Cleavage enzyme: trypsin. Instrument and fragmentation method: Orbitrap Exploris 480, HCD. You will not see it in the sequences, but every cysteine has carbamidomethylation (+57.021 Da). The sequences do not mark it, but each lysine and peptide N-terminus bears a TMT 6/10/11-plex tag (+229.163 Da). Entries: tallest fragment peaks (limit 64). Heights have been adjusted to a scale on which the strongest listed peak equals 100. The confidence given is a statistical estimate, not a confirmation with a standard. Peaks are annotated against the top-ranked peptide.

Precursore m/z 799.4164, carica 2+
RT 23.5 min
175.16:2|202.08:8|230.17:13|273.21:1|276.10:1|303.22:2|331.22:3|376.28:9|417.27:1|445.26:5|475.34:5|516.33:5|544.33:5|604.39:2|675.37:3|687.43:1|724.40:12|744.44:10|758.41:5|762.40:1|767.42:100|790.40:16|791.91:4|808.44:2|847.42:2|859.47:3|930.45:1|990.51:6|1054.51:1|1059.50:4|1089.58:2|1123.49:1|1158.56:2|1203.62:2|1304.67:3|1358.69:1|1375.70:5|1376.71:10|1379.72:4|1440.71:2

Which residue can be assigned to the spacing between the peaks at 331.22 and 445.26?
The interval measures 114.04 and matches asparagine (N), residue mass 114.04.

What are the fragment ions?
y1 +K 376.28
y2 +V 475.34
y3 +E 604.39
y5 +GM(+15.99) 808.44
y7 +MD 1054.51
b1 +T 331.22
b2 +N 445.26
b3 +V 544.33
b4 +M 675.37
b5 +D 790.40
b6 +G 847.42
b8 +M(+15.99)E 1123.49
y4-CH4SO 687.43
y5-CH4SO 744.44
y6-CH4SO 859.47
y7-CH4SO 990.51
y8-CH4SO 1089.58
y9-CH4SO 1203.62
b7-CH4SO 930.45
b8-CH4SO 1059.50
b9-CH4SO 1158.56
a1 303.22
a2 417.27
a3 516.33
a5 762.40
prec-CH4SO(2+) 767.42
intact tag 230.17

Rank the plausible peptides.
TNVMDGM(+15.99)EVK, near certain

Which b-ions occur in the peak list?
b1, b2, b3, b4, b5, b6 and b8.

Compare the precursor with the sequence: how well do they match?
By calculation the m/z is 799.4201, which means an error of -4.7 ppm.